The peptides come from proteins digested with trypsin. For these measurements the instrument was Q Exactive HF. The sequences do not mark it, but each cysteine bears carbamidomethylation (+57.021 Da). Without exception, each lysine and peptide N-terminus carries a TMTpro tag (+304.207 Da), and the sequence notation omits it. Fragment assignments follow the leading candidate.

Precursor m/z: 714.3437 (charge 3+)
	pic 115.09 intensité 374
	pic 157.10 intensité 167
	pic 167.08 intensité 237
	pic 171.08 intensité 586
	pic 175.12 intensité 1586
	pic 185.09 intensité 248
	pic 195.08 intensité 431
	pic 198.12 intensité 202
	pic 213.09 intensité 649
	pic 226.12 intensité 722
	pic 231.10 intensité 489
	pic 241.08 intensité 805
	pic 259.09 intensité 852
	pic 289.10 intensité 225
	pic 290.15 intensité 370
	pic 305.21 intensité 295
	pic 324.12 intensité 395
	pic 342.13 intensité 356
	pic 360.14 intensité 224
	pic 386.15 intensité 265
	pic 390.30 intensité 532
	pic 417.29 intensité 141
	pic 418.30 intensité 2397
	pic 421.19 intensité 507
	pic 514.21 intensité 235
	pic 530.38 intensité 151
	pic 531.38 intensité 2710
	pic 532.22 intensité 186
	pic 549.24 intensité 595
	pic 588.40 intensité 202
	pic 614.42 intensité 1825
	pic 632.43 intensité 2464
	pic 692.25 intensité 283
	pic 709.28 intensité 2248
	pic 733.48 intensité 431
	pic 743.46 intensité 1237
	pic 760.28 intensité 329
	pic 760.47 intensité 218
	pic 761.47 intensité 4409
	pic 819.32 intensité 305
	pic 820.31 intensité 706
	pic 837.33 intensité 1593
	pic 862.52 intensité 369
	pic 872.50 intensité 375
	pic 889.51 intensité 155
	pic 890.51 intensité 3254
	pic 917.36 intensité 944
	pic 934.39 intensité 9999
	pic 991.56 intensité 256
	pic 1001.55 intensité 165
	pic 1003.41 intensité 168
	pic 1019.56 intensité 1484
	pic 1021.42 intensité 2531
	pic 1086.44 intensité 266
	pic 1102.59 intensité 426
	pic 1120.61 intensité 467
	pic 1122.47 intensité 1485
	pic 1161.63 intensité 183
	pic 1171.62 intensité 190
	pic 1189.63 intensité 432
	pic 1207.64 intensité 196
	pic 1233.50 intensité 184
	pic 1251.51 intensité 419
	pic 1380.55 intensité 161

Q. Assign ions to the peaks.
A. y1 175.12, y2 290.15, y3 421.19, y4 549.24, y5 709.28, y6 837.33, y7 934.39, y8 1021.42, y9 1122.47, y10 1251.51, y11 1380.55, b1 418.30, b2 531.38, b3 632.43, b4 761.47, b5 890.51, b6 1019.56, b7 1120.61, b8 1207.64, y4-17 532.22, y5-17 692.25, y6-18 819.32, y6-17 820.31, y7-17 917.36, y8-18 1003.41, y10-18 1233.50, b3-18 614.42, b4-18 743.46, b5-18 872.50, b6-18 1001.55, b7-18 1102.59, b8-18 1189.63, a1 390.30, a4 733.48, a5 862.52, a6 991.56, int. SP-28 157.10, int. SP-18 167.08, int. SP 185.09, int. PQ-28 198.12, int. TE-18 213.09, int. PQ 226.12, int. TE 231.10, int. EE-18 241.08, int. EE 259.09, int. QC 289.10, int. TEE-18 342.13, int. TEE 360.14, int. PQC 386.15, int. PQCQ 514.21, int. PQCQMD 760.28, tag ion 305.21

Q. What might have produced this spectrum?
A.
1. ILTEEETSPQCQMDR (99%)